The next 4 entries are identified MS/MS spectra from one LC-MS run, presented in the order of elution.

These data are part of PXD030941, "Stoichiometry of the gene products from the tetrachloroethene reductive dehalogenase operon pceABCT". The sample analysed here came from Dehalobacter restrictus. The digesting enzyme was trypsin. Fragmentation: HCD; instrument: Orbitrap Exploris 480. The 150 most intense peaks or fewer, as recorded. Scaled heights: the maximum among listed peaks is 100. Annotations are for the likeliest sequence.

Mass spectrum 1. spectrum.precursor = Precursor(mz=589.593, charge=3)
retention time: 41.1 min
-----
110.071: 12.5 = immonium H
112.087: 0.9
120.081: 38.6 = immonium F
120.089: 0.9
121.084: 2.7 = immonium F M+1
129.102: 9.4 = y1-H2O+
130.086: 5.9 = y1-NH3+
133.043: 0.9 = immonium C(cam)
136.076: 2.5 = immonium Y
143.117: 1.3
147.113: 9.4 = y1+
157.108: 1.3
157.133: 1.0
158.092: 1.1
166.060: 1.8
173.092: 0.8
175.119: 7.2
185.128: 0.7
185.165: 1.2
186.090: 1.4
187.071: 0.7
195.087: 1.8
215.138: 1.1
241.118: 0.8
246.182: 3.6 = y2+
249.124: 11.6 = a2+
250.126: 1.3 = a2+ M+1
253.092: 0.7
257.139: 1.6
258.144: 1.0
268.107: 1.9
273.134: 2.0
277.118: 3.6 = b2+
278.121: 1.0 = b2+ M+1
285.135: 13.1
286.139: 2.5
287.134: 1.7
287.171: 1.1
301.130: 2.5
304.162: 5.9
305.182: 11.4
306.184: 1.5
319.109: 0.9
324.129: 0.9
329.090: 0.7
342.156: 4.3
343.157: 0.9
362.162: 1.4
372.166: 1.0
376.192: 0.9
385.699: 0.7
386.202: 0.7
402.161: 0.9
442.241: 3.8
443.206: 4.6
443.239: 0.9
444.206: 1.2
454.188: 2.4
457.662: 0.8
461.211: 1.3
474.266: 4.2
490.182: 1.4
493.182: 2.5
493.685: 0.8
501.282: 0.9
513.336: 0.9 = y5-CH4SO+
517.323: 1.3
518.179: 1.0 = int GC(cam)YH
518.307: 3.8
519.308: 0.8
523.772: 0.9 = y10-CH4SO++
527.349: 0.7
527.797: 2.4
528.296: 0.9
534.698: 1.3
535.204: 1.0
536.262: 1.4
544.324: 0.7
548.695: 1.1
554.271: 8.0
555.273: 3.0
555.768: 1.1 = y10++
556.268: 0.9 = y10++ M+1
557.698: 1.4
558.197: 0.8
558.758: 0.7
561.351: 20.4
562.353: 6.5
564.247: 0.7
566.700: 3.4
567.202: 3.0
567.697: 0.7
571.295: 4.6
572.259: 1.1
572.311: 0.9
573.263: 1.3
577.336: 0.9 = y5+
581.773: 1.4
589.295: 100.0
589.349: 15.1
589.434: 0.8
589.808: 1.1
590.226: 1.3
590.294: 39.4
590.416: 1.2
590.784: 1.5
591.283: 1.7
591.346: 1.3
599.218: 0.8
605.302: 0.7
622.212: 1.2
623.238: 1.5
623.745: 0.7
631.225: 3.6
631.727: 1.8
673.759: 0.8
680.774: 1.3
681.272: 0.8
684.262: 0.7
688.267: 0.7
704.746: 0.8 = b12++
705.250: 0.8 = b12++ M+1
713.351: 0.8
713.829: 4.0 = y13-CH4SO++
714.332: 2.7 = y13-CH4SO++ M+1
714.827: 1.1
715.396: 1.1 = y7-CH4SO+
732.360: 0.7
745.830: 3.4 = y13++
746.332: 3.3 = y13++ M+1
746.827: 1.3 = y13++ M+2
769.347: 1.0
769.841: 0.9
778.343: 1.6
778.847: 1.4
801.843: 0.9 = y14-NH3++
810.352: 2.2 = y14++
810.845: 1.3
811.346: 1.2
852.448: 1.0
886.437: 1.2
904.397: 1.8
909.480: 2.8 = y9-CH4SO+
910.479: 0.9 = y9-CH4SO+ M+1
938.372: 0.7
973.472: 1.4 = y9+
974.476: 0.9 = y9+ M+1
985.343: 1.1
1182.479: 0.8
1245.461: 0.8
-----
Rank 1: FEGC(cam)YHGHSDAM(ox)LVK
Confidence: 0.99
Monoisotopic mass: 1765.7552 Da
Species: Dehalobacter restrictus
Order not shown by the fragments: G3-Y5, G7-D10, A11-M12

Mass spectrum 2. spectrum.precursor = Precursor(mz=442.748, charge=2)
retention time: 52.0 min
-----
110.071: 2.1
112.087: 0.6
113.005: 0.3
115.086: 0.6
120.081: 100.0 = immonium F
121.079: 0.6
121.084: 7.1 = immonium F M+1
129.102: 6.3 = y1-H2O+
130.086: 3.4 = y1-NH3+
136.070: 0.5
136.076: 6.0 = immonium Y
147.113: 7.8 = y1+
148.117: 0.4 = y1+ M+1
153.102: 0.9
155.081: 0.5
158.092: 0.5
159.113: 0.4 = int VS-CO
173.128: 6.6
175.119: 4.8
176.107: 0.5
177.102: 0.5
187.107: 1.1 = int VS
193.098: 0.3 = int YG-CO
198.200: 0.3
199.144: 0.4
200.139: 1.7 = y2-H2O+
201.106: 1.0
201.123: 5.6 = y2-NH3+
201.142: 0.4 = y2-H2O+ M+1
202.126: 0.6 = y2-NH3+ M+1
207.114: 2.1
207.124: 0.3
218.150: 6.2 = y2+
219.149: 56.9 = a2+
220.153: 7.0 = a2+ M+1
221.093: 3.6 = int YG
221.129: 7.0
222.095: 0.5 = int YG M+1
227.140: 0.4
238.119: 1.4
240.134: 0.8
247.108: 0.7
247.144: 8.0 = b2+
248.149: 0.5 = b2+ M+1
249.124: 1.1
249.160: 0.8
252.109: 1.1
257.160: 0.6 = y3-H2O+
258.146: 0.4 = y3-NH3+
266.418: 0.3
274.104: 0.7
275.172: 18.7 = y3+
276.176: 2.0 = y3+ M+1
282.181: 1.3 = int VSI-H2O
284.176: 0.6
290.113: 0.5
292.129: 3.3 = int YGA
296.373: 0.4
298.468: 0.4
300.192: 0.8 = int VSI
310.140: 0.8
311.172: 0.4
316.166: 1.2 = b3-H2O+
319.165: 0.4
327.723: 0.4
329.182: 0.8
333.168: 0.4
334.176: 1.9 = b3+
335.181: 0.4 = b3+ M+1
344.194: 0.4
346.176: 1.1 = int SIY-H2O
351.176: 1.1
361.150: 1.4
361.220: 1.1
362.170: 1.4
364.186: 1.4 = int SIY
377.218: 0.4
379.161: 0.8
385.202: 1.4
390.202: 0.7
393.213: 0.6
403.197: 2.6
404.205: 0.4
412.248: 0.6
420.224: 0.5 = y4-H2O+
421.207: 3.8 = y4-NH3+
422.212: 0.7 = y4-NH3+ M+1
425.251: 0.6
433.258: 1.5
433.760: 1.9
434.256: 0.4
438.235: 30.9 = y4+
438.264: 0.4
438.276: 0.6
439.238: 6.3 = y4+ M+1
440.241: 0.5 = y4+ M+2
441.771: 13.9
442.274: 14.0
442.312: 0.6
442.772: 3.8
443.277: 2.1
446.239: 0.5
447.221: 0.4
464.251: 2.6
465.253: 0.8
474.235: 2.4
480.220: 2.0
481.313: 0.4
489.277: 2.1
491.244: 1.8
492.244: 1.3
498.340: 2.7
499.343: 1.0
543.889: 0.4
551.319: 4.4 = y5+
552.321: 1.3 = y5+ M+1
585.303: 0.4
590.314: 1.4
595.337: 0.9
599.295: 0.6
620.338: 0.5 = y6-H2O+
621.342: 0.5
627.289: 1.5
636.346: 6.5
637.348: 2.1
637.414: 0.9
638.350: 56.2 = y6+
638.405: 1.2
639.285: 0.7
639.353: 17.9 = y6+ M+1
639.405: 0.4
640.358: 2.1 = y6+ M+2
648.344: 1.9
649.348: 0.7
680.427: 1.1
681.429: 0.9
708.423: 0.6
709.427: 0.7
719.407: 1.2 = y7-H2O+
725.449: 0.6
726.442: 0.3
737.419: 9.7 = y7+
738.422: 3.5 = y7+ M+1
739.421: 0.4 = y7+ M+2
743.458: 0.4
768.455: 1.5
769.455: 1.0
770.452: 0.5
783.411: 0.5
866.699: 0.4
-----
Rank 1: FVSIYGAK
Confidence: 0.99
Monoisotopic mass: 883.4804 Da
Species: Dehalobacter restrictus
Order not shown by the fragments: none

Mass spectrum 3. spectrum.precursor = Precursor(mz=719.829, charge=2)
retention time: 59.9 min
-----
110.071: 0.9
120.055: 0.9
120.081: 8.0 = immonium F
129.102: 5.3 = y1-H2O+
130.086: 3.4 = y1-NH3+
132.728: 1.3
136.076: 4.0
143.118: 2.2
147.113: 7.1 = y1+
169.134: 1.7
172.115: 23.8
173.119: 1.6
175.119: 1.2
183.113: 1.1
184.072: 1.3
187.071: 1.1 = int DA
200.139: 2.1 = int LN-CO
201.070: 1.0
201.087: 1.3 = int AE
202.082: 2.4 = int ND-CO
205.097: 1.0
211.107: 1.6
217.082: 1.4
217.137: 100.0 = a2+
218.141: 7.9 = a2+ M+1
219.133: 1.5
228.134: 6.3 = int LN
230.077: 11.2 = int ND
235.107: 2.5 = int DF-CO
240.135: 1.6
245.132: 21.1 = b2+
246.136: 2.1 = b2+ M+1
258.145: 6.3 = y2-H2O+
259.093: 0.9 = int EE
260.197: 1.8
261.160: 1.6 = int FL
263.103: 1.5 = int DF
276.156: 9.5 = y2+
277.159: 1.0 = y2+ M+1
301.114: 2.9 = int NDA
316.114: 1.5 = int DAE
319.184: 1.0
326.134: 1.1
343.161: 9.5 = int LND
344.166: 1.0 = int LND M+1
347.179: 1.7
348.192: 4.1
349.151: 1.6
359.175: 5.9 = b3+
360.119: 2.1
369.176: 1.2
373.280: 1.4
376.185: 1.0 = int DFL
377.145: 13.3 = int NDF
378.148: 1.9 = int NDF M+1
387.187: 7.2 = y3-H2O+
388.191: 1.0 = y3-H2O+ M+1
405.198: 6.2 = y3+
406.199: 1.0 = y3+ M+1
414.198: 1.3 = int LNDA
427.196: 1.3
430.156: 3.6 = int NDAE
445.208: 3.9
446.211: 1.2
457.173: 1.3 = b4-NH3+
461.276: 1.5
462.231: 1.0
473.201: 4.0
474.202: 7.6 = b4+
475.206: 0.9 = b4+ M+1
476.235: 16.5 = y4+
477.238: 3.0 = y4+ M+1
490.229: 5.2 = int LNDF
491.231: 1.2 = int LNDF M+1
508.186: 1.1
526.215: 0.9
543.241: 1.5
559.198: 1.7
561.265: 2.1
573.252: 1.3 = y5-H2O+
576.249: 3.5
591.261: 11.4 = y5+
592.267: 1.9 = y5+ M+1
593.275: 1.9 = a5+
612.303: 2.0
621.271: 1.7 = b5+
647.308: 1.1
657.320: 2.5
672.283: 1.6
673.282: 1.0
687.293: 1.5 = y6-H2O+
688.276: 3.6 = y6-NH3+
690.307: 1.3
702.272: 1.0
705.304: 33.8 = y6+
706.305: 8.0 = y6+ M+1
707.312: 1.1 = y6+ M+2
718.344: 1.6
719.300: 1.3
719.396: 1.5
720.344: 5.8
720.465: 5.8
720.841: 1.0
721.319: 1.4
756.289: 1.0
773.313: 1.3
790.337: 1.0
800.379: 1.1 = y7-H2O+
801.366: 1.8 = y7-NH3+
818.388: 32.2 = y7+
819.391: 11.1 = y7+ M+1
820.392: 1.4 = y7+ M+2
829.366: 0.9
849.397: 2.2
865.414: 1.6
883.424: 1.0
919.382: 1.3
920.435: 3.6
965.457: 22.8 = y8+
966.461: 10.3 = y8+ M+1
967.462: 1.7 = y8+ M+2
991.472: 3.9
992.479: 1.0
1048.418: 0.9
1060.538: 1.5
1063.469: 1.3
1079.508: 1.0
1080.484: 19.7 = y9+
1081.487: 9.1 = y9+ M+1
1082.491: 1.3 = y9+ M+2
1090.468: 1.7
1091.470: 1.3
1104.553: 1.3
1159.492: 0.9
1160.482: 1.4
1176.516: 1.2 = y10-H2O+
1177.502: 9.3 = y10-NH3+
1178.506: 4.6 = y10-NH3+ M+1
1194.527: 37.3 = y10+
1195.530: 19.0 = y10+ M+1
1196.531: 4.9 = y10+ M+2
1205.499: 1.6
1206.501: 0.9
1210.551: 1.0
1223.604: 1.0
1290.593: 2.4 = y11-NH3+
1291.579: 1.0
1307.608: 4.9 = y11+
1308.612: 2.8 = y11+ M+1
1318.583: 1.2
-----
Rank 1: MLNDFLNDAEEK
Confidence: 0.99
Monoisotopic mass: 1437.6446 Da
Species: Dehalobacter restrictus
Order not shown by the fragments: none
Looks chimeric with: FGMLAAEETDLSR, 2+, precursor 720.35. Ions: 175.12 y1+; 205.10 b2+; 849.40 y7+; 920.44 y8+; 991.47 y9+; 1104.55 y10+

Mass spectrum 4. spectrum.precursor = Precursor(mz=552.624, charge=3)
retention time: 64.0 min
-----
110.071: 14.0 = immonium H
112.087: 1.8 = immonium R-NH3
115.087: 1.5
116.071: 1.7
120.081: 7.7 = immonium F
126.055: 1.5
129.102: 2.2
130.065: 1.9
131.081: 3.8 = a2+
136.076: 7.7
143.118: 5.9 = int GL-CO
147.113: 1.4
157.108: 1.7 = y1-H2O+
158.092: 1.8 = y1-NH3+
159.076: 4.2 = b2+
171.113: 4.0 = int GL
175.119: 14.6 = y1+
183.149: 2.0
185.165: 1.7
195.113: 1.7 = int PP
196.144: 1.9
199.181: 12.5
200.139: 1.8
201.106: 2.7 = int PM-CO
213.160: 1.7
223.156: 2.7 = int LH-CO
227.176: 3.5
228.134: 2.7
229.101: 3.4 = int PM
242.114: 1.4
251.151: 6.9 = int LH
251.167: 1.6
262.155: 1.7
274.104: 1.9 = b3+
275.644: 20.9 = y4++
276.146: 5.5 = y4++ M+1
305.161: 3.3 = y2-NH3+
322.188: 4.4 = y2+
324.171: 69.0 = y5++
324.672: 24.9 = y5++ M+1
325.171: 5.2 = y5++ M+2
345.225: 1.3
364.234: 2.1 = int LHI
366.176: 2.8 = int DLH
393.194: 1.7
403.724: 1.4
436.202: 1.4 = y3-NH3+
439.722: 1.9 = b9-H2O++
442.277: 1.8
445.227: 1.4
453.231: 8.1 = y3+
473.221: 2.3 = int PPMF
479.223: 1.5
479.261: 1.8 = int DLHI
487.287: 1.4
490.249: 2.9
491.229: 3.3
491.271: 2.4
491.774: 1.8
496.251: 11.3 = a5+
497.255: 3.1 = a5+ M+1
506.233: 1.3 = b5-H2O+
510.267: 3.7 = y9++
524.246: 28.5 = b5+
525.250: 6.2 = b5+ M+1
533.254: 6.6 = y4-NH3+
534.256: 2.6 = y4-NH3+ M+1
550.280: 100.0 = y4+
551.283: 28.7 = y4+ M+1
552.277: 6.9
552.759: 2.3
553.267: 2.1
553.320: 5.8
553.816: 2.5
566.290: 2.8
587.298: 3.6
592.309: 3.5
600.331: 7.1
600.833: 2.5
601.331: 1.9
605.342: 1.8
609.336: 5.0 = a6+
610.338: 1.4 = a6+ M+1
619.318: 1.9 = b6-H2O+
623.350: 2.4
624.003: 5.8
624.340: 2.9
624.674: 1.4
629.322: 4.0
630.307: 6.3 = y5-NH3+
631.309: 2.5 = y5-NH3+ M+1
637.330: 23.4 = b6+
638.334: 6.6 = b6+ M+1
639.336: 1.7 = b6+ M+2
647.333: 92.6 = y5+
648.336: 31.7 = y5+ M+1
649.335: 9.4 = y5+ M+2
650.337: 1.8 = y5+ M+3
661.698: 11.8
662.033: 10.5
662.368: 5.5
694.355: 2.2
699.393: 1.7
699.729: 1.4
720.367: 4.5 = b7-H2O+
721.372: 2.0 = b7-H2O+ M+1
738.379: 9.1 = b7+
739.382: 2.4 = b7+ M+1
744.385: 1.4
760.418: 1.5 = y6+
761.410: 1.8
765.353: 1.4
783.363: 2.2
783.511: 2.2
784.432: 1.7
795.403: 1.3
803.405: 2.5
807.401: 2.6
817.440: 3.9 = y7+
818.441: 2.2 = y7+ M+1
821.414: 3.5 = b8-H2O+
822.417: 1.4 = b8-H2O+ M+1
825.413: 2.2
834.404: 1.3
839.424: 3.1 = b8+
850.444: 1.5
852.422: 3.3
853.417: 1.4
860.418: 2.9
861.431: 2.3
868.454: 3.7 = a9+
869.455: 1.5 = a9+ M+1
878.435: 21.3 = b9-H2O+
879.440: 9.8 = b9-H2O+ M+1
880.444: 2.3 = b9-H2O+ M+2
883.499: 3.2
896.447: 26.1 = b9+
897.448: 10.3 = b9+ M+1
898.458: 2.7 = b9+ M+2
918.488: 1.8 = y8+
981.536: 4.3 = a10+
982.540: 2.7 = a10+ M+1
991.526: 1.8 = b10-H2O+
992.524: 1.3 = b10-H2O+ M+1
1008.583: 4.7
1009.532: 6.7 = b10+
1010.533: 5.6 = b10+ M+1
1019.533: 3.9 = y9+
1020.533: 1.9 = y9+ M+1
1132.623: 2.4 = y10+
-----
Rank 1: ASDLHITTGLPPMFR
Confidence: 0.99
Monoisotopic mass: 1654.8501 Da
Species: Dehalobacter restrictus
Order not shown by the fragments: A1-S2, L4-H5